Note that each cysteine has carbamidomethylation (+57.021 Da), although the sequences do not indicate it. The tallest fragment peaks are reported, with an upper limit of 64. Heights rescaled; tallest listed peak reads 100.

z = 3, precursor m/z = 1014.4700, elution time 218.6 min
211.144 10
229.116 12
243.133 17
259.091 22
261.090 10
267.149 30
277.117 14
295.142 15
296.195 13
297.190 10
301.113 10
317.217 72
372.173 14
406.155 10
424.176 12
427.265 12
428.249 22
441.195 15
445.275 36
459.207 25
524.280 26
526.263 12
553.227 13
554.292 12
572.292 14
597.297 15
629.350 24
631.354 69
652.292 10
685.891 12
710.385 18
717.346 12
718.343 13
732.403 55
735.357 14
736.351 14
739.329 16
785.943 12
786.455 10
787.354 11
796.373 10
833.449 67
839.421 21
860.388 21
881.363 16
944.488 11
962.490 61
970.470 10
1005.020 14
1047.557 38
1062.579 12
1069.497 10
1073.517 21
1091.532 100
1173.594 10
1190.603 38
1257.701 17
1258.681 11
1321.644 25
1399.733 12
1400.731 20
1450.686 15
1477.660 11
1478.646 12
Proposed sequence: FFEEVNDPAKN[+0.9840]DALEMVEETTWQGLK, probability 55%; or FFEEVNDPAKNDALEMVEETTWQGLK picked at isotope +1, probability 40%
The 1 Da shift has two readings: isotope or deamidation.
Organism: Homo sapiens
Measured neutral mass: 3040.388 Da
Matched peaks, assuming the first:
  229.116 internal EV
  243.133 internal LE
  259.091 internal EE
  261.090 internal EM
  267.149 a2
  277.117 internal FE
  295.142 b2
  297.190 internal PAK
  317.217 y3
  427.265 y4-H2O
  428.249 y4-NH3
  445.275 y4
  459.207 internal VEET
  553.227 b4
  631.354 y5
  652.292 b5
  732.403 y6
  787.354 b14-H2O^2+
  796.373 b14^2+
  833.449 y7
  881.363 b7
  944.488 y8-H2O
  962.490 y8
  1073.517 y9-H2O
  1091.532 y9
  1190.603 y10
  1321.644 y11
  1450.686 y12
  1478.646 b13

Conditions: The sample derives from Homo sapiens. Experimental condition: material: glioblastoma cell line cells. Frag. method: HCD.